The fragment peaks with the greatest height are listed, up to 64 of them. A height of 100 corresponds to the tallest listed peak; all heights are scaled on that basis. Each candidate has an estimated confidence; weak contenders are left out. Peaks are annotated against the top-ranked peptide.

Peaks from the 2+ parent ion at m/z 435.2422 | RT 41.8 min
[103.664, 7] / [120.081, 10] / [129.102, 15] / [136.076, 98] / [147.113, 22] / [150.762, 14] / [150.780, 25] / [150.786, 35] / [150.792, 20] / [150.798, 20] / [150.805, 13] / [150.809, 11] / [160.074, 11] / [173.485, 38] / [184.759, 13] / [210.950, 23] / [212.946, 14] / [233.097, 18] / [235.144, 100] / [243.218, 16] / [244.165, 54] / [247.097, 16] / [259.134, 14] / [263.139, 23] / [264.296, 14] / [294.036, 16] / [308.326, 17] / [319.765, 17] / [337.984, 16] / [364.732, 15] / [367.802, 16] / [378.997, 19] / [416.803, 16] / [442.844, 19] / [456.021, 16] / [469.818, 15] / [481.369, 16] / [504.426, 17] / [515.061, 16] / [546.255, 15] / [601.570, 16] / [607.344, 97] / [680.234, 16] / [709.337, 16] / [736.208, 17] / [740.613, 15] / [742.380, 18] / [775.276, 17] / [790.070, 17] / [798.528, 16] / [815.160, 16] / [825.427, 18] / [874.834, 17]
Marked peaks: 235.144 = a2, 136.076 = immonium Y, 607.344 = y5, 244.165 = y2, 263.139 = b2, 147.113 = y1, 129.102 = y1-H2O
Candidate: YVYVTPK - 80%

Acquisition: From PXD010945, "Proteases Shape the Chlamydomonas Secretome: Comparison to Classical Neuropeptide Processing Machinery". Taxon: Chlamydomonas reinhardtii. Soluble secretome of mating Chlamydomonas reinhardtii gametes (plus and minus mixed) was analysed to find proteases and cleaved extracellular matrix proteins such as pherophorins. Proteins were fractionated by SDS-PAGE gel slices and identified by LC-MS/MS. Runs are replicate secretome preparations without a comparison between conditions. Conditions of this sample: material: soluble secretome of mating gametes; extract: SDS-PAGE gel slice, tryptic digest. Peptides were produced with trypsin as the protease. Data acquired on Orbitrap Fusion.